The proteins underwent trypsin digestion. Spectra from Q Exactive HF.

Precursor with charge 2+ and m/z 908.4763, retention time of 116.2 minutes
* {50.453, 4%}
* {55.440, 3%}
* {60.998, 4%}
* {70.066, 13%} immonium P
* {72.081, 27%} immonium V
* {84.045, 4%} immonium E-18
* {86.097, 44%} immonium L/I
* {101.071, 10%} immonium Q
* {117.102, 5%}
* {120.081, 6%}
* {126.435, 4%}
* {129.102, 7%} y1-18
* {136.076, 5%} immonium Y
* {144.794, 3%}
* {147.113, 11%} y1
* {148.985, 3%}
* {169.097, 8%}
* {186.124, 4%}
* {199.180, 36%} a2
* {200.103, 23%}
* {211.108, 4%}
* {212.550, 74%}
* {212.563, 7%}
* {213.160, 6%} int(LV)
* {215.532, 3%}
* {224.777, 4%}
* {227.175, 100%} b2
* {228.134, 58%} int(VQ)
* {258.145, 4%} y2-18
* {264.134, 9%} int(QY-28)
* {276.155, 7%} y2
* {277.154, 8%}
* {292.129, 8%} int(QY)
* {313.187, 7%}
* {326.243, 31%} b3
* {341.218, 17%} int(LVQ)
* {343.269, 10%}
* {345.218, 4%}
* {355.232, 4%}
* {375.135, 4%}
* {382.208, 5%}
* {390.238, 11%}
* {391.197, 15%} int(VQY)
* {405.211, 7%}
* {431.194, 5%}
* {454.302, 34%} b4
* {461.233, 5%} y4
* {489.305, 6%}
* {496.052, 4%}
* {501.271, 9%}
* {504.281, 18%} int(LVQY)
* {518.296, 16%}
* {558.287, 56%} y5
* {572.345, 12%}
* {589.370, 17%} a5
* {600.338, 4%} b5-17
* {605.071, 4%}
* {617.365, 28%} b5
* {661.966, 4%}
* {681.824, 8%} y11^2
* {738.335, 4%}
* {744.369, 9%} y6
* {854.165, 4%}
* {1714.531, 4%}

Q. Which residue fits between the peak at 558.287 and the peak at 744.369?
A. gap=186.082; residue=tryptophan (W); residue mass=186.079

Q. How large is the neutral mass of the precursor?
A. 1814.938 Da, found by subtracting 1.00728 from the m/z and multiplying the difference by 2.

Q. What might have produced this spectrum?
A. LLVQYPTAWWPNAEK
P(correct): 99%

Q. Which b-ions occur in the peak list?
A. b2, b3, b4 and b5.

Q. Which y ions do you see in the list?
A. y1, y2, y4, y5, y6 and y11.

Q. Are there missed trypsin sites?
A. Count: 0.